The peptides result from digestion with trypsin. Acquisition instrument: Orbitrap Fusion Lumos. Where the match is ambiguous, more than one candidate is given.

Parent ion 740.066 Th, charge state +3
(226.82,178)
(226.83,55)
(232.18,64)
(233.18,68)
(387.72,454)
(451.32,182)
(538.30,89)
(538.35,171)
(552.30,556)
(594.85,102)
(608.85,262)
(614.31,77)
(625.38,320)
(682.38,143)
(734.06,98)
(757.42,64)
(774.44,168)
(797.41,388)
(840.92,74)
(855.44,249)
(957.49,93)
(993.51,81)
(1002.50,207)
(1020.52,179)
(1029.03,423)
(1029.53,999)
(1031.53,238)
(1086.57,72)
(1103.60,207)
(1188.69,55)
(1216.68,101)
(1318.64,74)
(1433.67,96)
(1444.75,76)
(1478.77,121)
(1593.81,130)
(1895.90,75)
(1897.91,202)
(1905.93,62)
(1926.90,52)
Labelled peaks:
m/z 451.32: y1 +K(+304.21)
m/z 538.35: y2 +S
m/z 625.38: y3 +S
m/z 855.44: y5 +DD
m/z 1002.50: y6 +F
m/z 1444.75: y10
m/z 774.44: b4
m/z 387.72: b4++
m/z 1103.60: b7 +LSE
m/z 552.30: b7++
m/z 1216.68: b8 +I
m/z 608.85: b8++
m/z 682.38: b9++ +F
m/z 1478.77: b10 +D
m/z 1593.81: b11 +D
m/z 797.41: b11++
m/z 840.92: b12++ +S
m/z 614.31: y8-NH3++
m/z 757.42: b4-NH3
m/z 1086.57: b7-NH3
m/z 1188.69: a8
m/z 734.06: precursor-H2O+++
Candidate peptides:
- (+304.21)-TRPDLSEIFDDSSK(+304.21)	high, 99%
Mods: a TMTpro tag on the N-terminus and a TMTpro tag on K14 | Explained intensity: 57% | Cleavages seen: 8 of 13 | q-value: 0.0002 | Residues the ladder does not order: T1-D4, L5-E7